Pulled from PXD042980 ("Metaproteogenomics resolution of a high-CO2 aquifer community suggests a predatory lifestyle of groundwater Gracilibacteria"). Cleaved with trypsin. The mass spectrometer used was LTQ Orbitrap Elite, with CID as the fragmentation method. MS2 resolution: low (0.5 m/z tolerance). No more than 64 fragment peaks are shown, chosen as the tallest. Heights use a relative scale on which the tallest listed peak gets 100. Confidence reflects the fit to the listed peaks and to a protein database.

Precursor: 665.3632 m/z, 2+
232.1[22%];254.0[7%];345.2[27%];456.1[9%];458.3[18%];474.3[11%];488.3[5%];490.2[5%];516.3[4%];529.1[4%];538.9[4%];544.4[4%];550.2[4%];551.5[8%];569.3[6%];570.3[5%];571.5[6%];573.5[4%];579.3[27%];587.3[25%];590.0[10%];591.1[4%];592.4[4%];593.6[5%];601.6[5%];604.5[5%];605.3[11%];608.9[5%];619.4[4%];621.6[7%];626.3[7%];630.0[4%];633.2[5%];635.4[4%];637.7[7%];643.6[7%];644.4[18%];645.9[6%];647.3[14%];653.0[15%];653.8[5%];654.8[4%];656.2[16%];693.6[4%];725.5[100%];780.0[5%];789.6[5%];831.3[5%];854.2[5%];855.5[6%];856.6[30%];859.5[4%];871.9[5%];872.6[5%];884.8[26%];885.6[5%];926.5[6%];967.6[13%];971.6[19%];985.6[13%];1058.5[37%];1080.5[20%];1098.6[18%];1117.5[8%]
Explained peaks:
mz,ion
232.1,y2
345.2,y3
456.1,b5-H2O
458.3,y4
474.3,b5
571.5,y5
579.3,y11²⁺
587.3,b6-H2O
605.3,b6
630.0,y12²⁺
644.4,b7-H2O
656.2,prec-H2O²⁺
725.5,y7
856.6,y8
872.6,b9
967.6,b10-H2O
971.6,y9
985.6,b10
1058.5,y10
1080.5,b11-H2O
1098.6,b11
Peptide candidates:
1) ATVSDMGPLLLGR 0.99
Mods: none
Formula: C57H100N16O18S
Calculated monoisotopic mass: 1328.7122 Da
Intensity explained: 63%
Observed mass: 1328.712 Da
Residues the ladder does not order: G7-P8, G12-R13